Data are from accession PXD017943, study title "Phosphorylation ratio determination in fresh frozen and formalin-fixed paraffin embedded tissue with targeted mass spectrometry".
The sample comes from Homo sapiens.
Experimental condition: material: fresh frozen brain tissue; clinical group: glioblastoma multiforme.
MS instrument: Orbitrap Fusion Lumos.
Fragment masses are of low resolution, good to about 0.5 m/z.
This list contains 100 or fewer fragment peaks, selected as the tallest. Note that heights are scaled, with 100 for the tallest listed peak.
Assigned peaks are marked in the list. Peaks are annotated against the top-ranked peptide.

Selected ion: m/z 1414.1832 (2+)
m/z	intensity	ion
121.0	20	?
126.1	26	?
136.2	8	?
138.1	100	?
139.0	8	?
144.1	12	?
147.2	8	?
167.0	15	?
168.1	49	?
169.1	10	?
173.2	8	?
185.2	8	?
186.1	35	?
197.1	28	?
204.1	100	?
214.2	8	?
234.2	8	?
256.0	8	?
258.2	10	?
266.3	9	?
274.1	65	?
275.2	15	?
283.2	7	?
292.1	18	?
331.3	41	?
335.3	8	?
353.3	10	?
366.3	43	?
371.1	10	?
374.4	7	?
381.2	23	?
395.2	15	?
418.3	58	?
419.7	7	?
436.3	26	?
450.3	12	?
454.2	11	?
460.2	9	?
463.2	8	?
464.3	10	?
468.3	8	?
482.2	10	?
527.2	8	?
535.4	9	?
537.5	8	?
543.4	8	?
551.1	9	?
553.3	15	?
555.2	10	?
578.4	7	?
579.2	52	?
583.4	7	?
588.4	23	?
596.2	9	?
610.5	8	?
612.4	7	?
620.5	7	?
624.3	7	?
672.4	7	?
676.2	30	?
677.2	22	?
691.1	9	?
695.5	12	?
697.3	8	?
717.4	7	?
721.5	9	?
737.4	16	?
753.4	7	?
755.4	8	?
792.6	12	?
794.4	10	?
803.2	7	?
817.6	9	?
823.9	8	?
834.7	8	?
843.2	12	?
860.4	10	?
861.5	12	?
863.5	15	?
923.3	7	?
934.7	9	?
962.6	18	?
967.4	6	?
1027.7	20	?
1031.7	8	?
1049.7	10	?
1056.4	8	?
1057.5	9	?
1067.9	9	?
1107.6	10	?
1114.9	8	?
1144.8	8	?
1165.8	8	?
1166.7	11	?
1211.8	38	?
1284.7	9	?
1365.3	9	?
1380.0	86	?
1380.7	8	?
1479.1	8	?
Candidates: unassigned
Observed mass: 2826.352 Da